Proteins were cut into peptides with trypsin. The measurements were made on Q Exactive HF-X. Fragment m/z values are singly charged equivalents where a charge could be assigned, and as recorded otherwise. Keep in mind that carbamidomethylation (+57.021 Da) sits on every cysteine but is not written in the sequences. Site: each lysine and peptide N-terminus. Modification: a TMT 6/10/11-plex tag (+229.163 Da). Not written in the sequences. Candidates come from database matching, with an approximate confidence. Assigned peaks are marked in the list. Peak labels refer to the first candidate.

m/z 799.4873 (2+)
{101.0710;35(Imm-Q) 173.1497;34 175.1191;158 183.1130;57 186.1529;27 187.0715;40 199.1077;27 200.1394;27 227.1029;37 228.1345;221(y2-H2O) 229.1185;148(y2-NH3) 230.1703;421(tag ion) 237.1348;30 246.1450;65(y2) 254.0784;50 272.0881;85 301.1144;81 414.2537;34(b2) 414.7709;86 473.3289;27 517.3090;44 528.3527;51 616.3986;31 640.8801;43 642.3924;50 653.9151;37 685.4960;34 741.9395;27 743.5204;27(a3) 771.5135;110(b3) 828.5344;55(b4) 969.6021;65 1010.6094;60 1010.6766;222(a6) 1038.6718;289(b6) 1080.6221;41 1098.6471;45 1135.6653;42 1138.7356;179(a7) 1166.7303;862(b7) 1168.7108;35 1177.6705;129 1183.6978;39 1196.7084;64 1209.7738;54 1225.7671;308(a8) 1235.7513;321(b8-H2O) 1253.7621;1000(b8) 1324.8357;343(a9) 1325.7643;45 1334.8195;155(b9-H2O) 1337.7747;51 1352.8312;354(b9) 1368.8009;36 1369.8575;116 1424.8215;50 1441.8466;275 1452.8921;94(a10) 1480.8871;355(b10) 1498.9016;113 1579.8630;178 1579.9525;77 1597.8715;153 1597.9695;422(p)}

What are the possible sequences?
PSKGPLQSVQV
ID confidence: near certain, 99%

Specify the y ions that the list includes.
y2.

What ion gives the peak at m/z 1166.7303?
The ion b7 gives the peak at m/z 1166.7303; it corresponds to the first 7 residues (PSKGPLQ), charge 1+.

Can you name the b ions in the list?
b2, b3, b4, b6, b7, b8, b9 and b10.

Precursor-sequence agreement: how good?
Referenced to the computed m/z of 799.4875, the error is -0.3 ppm.